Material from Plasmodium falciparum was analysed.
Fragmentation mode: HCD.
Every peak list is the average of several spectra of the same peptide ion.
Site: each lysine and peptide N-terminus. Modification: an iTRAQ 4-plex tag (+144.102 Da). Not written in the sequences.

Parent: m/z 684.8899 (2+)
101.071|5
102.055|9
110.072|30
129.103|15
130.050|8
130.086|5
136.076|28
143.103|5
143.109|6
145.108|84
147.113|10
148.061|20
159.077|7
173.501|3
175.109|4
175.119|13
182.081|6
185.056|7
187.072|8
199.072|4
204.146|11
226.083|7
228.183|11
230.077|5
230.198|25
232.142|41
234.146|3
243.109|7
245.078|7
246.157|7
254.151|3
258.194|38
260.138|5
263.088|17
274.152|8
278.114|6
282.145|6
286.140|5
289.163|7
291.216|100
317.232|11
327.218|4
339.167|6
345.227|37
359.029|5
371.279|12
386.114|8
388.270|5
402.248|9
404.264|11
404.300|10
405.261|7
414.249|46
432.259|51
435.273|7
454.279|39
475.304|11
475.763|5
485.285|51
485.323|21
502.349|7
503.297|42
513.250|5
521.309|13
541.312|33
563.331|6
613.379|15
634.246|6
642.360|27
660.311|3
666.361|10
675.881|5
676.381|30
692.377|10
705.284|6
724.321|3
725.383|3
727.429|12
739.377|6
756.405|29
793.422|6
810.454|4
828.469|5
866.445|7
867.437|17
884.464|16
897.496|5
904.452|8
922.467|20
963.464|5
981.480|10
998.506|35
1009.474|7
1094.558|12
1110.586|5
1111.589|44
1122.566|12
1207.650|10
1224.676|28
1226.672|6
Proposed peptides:
- ILNQNTSYK, 99%
Modifications: only the fixed ones
Elemental formula: C55[13C]6H101N15[15N]2O18
Theoretical neutral mass: 1367.7652 Da
Matched intensity: 44%
Backbone bonds with an ion: 8 of 8
Ions assigned: [(101.071, "immonium Q"), (136.076, "immonium Y"), (145.108, "cleaved tag"), (230.198, "a1"), (258.194, "b1"), (291.216, "y1"), (371.279, "b2"), (454.279, "y2"), (485.323, "b3"), (541.312, "y3"), (613.379, "b4"), (642.360, "y4"), (675.881, "precursor-H2O(2+)"), (676.381, "precursor-NH3(2+)"), (727.429, "b5"), (739.377, "y5-NH3"), (756.405, "y5"), (828.469, "b6"), (866.445, "y6-H2O"), (867.437, "y6-NH3"), (884.464, "y6"), (897.496, "b7-H2O"), (981.480, "y7-NH3"), (998.506, "y7"), (1094.558, "y8-NH3"), (1111.589, "y8")]